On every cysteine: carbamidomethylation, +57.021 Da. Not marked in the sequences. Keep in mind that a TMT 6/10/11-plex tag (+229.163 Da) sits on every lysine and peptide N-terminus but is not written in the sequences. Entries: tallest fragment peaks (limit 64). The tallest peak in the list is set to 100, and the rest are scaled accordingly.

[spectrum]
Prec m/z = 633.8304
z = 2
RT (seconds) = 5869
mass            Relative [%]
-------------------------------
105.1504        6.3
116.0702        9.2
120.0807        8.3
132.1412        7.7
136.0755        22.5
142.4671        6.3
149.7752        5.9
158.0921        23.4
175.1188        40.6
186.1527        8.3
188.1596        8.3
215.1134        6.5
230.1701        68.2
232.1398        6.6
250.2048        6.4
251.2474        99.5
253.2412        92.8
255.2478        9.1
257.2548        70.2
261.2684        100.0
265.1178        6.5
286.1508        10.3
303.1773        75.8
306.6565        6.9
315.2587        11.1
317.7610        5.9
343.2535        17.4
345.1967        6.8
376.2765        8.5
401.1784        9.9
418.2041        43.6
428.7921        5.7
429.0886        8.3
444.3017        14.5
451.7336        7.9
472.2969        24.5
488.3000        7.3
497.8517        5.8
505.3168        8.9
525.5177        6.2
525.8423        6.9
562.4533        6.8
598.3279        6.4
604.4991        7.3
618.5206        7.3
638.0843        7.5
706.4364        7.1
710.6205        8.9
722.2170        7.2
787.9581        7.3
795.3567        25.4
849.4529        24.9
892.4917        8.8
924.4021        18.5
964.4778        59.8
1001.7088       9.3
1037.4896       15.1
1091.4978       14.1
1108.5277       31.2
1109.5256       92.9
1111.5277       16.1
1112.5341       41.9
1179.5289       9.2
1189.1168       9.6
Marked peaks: 175.1188 (y1+); 232.1398 (y2+); 303.1773 (y3+); 418.2041 (y4+); 795.3567 (y7+); 924.4021 (y8+); 343.2535 (b1+); 472.2969 (b2+); 849.4529 (b5+); 964.4778 (b6+); 158.0921 (y1-NH3+); 215.1134 (y2-NH3+); 286.1508 (y3-NH3+); 401.1784 (y4-NH3+); 315.2587 (a1+); 444.3017 (a2+); 136.0755 (imm Y); 230.1701 (tag ion)
Proposed peptide: LEYVDDAGR
Confidence: near certain, 99%
Mods: only the fixed ones
Calculated monoisotopic mass: 1265.6455 Da
Mass error: +0.6 ppm
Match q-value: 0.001
Source protein: U4/U6.U5 tri-snRNP-associated protein 1 (MGAL_10B074429, A0A8B6HLF4)
Protein positions: 699-707
Taxon: Mytilus galloprovincialis

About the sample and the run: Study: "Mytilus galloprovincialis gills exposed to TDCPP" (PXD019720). In terms of species, the sample is from Mytilus galloprovincialis. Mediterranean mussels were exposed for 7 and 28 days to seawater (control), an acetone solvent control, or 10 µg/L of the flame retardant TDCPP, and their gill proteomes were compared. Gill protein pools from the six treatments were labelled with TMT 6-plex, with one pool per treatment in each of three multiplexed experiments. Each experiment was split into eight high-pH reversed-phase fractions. Experimental condition: run type: fraction series; material: gills; mixed conditions: control, solvent control (acetone) and TDCPP 10 µg/L at 7 and 28 days; extract: high pH reversed-phase peptide fraction; fraction: fraction 1. The proteins underwent trypsin digestion. Which instrument? LTQ Orbitrap Elite.